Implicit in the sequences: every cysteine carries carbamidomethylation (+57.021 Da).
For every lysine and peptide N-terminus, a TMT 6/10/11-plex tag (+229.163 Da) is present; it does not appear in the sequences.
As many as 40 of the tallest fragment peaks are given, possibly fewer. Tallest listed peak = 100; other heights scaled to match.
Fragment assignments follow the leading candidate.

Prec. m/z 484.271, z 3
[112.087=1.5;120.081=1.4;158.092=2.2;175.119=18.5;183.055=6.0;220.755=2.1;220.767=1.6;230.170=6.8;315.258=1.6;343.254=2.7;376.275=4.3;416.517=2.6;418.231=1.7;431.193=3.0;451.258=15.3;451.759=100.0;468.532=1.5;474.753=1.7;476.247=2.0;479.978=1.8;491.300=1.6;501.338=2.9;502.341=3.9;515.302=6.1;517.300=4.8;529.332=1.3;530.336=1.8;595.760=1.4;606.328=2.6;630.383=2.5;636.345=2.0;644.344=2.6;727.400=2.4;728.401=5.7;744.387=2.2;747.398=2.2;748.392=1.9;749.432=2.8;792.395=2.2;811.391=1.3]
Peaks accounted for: 230.17 -> whole tag; 376.28 -> y1; 418.23 -> b2; 491.30 -> y2; 517.30 -> b3; 606.33 -> y3; 630.38 -> b4
Top hit: GMVLSQDDK (90%)
Mods: only the fixed ones | Monoisotopic mass: 1449.7903 Da | Bond coverage: 6 of 8 | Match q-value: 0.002 | Protein's organism: Oceanidesulfovibrio marinus | Observed mass: 1449.791 Da

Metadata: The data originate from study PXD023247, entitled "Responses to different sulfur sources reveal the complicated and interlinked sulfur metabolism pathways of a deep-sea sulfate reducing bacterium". Sample species: Oceanidesulfovibrio marinus. Peptides were generated by digestion with trypsin. Run on Q Exactive Plus, fragmented with HCD.